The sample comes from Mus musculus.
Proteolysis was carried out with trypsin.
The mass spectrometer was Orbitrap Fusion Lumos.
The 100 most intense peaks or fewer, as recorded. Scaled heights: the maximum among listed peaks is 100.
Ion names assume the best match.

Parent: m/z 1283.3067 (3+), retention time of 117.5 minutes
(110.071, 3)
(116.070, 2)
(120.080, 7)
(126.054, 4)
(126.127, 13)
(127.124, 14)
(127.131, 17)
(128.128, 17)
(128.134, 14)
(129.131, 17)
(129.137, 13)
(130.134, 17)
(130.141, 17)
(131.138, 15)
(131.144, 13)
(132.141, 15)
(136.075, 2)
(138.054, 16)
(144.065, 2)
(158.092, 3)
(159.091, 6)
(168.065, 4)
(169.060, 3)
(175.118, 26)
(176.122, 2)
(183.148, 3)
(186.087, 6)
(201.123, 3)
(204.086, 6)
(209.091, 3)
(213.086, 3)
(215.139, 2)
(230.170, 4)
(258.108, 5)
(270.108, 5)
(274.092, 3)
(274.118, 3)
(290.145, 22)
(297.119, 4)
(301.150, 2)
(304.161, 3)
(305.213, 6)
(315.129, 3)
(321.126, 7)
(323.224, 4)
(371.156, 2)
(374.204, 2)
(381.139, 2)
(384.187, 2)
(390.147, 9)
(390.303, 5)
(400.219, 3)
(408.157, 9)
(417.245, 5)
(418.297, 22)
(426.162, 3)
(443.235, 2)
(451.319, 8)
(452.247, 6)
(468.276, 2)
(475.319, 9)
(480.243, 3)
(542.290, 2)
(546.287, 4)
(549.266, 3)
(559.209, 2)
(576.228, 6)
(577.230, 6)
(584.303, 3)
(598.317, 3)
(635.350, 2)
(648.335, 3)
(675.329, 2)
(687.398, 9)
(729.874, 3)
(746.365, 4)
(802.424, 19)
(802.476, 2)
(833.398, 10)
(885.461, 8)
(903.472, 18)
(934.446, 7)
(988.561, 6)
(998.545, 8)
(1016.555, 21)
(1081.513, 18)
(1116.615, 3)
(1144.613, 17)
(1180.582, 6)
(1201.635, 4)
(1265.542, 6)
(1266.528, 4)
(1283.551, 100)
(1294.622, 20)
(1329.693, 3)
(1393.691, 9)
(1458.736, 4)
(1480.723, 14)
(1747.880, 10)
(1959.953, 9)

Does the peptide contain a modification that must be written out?
Yes. Present: a TMTpro tag on the N-terminus.

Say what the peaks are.
m/z 175.118: y1
m/z 304.161: y2
m/z 417.245: y3
m/z 546.287: y4
m/z 675.329: y5
m/z 746.365: y6
m/z 833.398: y7
m/z 934.446: y8
m/z 1081.513: y9
m/z 1180.582: y10
m/z 1294.622: y11
m/z 1393.691: y12
m/z 1480.723: y13
m/z 1747.880: y16
m/z 1959.953: y18
m/z 418.297: b1
m/z 475.319: b2
m/z 687.398: b4
m/z 802.424: b5
m/z 903.472: b6
m/z 1016.555: b7
m/z 1144.613: b8
m/z 1201.635: b9
m/z 1329.693: b10
m/z 1458.736: b11
m/z 158.092: y1-17
m/z 400.219: y3-17
m/z 885.461: b6-18
m/z 998.545: b7-18
m/z 390.303: a1
m/z 988.561: a7
m/z 1116.615: a8
m/z 186.087: int QG
m/z 201.123: int LS
m/z 213.086: int PD
m/z 215.139: int TL
m/z 258.108: int QE
m/z 270.108: int GPD
m/z 297.119: int GQE-18
m/z 301.150: int SVN
m/z 315.129: int GQE
m/z 480.243: int PDGPL
m/z 120.080: immonium F
m/z 305.213: tag ion
m/z 126.127: tag reporter
m/z 127.124: tag reporter
m/z 127.131: tag reporter
m/z 128.128: tag reporter
m/z 128.134: tag reporter
m/z 129.131: tag reporter
m/z 129.137: tag reporter
m/z 130.134: tag reporter
m/z 130.141: tag reporter
m/z 131.138: tag reporter
m/z 131.144: tag reporter
m/z 132.141: tag reporter
m/z 176.122: y1 13C

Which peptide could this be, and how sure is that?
{"(tmtpro)-LGPDDTLQGQELSTEPDGPLSVNVFTSAEELER": "99%"}